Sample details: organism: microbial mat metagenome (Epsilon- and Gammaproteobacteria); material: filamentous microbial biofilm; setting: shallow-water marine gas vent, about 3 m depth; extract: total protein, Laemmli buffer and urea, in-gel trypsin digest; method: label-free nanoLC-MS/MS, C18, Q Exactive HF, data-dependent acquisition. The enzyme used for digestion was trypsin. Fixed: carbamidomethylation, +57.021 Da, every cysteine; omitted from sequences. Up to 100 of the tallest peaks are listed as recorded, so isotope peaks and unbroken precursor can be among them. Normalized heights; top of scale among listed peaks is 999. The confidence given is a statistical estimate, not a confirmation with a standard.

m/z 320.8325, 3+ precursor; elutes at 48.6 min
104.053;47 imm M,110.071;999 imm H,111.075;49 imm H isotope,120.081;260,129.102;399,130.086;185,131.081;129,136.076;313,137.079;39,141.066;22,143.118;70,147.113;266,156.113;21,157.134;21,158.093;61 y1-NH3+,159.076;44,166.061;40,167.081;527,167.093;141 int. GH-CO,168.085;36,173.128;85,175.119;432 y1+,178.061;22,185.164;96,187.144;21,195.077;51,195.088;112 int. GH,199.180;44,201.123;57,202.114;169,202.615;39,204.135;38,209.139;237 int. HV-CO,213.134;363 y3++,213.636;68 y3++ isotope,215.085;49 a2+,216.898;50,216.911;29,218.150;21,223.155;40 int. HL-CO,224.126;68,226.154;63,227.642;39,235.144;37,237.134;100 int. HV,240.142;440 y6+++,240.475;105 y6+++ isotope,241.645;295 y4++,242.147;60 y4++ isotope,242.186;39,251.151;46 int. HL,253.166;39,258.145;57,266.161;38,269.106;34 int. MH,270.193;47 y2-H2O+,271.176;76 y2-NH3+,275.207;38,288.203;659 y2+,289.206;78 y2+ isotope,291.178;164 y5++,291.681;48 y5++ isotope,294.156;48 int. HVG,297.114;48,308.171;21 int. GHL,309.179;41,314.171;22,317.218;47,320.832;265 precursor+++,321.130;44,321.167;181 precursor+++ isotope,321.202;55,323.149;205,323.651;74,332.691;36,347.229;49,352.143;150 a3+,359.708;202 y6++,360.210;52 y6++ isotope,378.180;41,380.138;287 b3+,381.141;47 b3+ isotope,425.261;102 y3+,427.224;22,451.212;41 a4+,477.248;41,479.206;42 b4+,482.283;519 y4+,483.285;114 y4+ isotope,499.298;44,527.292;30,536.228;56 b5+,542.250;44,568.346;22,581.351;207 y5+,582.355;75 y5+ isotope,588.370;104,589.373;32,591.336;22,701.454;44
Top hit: (-17.03)-QMHVGHLR (very high)
Mods: cyclisation to pyroglutamate on the N-terminus | Chemical formula: C41H65N15O10S | Cleavages seen: 6 of 7 | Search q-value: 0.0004 | Observed mass: 959.476 Da